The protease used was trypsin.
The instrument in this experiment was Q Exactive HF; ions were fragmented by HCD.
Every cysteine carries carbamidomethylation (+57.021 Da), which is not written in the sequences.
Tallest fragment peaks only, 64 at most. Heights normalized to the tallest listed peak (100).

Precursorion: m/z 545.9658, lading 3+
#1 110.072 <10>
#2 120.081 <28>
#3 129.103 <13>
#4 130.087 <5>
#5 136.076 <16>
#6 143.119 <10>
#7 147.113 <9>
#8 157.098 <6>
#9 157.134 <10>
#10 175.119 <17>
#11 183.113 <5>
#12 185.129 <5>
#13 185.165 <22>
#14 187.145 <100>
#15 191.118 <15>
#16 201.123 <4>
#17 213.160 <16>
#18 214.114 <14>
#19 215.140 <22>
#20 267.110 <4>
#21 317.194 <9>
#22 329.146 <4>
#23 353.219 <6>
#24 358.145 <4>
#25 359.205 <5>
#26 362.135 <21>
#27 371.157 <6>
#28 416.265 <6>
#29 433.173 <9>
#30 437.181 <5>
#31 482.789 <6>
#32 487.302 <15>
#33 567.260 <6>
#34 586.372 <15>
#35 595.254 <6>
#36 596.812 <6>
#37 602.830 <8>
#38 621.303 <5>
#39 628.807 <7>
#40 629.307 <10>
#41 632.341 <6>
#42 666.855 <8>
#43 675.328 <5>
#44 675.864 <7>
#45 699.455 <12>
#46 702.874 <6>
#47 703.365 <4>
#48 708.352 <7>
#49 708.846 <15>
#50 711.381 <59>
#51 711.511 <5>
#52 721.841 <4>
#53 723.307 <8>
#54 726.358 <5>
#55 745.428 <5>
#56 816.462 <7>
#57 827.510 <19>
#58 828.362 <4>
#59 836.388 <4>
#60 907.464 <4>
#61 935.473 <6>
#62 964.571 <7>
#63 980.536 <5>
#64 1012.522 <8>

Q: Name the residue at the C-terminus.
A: R = arginine.

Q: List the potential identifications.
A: TLAEQEHQIVAVAAR
Confidence: 99%

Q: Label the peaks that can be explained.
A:
imm. H 110.072
int. LA-CO 157.134
y1 175.119
int. LA 185.129
int. IV-CO 185.165
a2 187.145
int. IV 213.160
b2 215.140
int. EH 267.110
y3 317.194
int. AEQ 329.146
y4 416.265
y9^2 482.789
y5 487.302
y6 586.372
y11-NH3^2 602.830
y12-H2O^2 666.855
y12^2 675.864
y7 699.455
y13-NH3^2 702.874
y13^2 711.381
y8 827.510
y9 964.571

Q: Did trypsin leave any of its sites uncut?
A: Missed cleavages: none.

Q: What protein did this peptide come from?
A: Trans-1,2-dihydrobenzene-1,2-diol dehydrogenase (dhdh.1, Q7T379), residues 23 to 37.

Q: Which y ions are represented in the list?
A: y1, y3, y4, y5, y6, y7, y8, y9, y12 and y13.